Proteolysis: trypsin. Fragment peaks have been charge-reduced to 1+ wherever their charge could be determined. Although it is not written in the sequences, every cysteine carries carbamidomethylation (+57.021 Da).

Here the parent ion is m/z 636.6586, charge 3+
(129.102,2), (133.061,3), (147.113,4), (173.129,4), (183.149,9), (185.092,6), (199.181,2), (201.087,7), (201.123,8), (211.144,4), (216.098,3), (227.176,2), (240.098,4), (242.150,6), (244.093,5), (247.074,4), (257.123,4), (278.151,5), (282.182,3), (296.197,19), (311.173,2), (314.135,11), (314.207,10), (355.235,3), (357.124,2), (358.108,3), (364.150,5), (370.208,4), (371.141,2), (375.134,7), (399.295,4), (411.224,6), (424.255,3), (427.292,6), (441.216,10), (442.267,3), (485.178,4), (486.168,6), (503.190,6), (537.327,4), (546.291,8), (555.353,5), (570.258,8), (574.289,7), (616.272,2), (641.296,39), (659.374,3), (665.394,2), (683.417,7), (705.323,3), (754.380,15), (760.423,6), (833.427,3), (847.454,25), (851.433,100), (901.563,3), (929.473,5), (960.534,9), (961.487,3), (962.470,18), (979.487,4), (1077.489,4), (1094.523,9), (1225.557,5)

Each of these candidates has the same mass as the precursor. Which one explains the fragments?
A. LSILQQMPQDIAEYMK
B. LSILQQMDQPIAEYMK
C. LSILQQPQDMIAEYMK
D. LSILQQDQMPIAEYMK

B, sequence LSILQQMDQPIAEYMK.

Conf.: 99%
Fragment ions:
y1: 147.113
y2: 278.151
y3: 441.216
y4: 570.258
y5: 641.296
y6: 754.380
y7: 851.433
y8: 979.487
y9: 1094.523
y10: 1225.557
b2: 201.123
b3: 314.207
b4: 427.292
b5: 555.353
b6: 683.417
b8: 929.473
y1-H2O: 129.102
y7-H2O: 833.427
y8-H2O: 961.487
y8-NH3: 962.470
y9-NH3: 1077.489
b3-H2O: 296.197
b6-H2O: 665.394
a2: 173.129
a4: 399.295
PI-CO internal: 183.149
IL-CO internal: 199.181
AE internal: 201.087
PI internal: 211.144
DQ-CO internal: 216.098
IL internal: 227.176
LQ internal: 242.150
DQ internal: 244.093
MD internal: 247.074
QQ internal: 257.123
PIA internal: 282.182
ILQ internal: 355.235
AEY internal: 364.150
LQQ internal: 370.208
QMD internal: 375.134
PIAE internal: 411.224
SILQ internal: 442.267
QQMD internal: 503.190
PIAEY internal: 574.289
PIAEYM internal: 705.323